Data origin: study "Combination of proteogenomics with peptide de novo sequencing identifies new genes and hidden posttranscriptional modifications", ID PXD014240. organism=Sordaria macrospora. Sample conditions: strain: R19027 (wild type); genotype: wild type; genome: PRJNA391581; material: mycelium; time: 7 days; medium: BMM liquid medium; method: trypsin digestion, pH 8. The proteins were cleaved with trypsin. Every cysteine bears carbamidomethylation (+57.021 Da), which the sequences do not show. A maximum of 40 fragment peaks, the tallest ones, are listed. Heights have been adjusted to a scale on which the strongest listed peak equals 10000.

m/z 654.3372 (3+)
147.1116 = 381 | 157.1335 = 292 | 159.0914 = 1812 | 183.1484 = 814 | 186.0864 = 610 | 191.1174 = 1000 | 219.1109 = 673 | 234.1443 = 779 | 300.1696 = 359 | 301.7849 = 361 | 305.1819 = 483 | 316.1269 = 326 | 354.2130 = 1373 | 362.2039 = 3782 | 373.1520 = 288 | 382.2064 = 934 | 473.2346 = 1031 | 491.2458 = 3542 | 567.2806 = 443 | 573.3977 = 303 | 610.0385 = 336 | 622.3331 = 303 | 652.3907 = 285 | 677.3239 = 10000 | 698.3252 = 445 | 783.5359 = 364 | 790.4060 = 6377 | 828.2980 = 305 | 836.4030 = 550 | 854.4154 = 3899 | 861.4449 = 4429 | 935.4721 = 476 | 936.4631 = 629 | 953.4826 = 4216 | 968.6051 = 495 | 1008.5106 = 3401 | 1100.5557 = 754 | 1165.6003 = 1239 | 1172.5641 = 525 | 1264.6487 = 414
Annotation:
* 147.11 = y1
* 234.14 = y2
* 305.18 = y3
* 362.20 = y4
* 491.25 = y5
* 677.32 = y6
* 790.41 = y7
* 861.44 = y8
* 1008.51 = y9
* 382.21 = b5
* 567.28 = b7
* 698.33 = b8
* 854.42 = b10
* 953.48 = b11
* 1100.56 = b12
* 473.23 = y5-18
* 836.40 = b10-18
* 935.47 = b11-18
* 936.46 = b11-17
* 354.21 = a5
* 186.09 = GQ internal
* 191.12 = FA-28 internal
* 219.11 = FA internal
* 300.17 = LW internal
* 316.13 = WE internal
* 373.15 = WEG internal
* 159.09 = immonium W
Proposed sequence: GGGPIGQMVGVFALWEGASK (99%)
Calculated monoisotopic mass: 1959.9877 Da | Share of listed intensity explained: 90% | From protein: Alcohol dehydrogenase-like N-terminal domain-containing protein (SMACR_05859, A0A8S8ZFX1) | Location: 231-250 | Organism: Sordaria macrospora | Measured neutral mass: 1959.990 Da | Residues the ladder does not order: G1-I5, G6-Q7, V9-G10